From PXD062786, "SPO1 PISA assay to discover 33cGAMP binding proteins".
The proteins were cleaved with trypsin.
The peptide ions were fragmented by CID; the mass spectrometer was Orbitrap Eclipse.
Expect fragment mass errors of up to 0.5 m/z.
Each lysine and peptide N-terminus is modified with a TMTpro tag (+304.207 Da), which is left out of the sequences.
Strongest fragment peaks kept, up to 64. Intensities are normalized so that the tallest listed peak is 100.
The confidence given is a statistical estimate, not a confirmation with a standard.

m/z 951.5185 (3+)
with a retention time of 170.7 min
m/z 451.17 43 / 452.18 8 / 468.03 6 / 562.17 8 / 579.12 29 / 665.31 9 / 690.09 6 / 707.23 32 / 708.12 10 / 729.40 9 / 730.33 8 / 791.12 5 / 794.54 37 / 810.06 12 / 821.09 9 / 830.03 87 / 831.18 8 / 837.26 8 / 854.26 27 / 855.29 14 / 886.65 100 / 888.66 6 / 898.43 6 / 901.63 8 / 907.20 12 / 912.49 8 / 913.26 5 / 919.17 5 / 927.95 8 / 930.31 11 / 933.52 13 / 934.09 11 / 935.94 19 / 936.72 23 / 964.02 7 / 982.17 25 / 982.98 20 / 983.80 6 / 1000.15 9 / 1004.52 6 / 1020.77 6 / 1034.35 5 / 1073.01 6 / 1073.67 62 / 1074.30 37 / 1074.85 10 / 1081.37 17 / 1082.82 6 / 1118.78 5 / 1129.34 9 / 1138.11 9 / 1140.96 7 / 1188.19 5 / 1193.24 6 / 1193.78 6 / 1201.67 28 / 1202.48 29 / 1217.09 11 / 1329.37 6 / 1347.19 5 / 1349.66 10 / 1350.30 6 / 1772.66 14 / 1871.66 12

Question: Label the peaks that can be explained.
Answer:
- y1 +K, 451.17
- y2 +Q, 579.12
- y3 +Q, 707.23
- y4 +F, 854.26
- y5 +Q, 982.17
- y6 +V, 1081.37
- b9, 1329.37
- b9^2, 665.31
- b11^2 +EE, 794.54
- b12^2 +A, 830.03
- b13^2 +I, 886.65
- b14^2 +V, 935.94
- b15^2 +Q, 1000.15
- b16^2 +F, 1073.67
- b18^2 +QQ, 1201.67
- y2-17, 562.17
- y3-17, 690.09
- y4-17, 837.26
- y1 isotope, 452.18
- y3 isotope, 708.12
- y4 isotope, 855.29

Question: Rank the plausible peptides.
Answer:
1) NAVQNQEQLEEAIVQFQQK: very strong, 99%

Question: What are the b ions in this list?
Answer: b9, b11, b12, b13, b14, b15, b16 and b18.

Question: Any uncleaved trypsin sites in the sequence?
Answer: It has none.

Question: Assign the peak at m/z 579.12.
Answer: Peak m/z 579.12 -> y2: the last 2 residues (QK), charge 1+.

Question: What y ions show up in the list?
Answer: y1, y2, y3, y4, y5 and y6.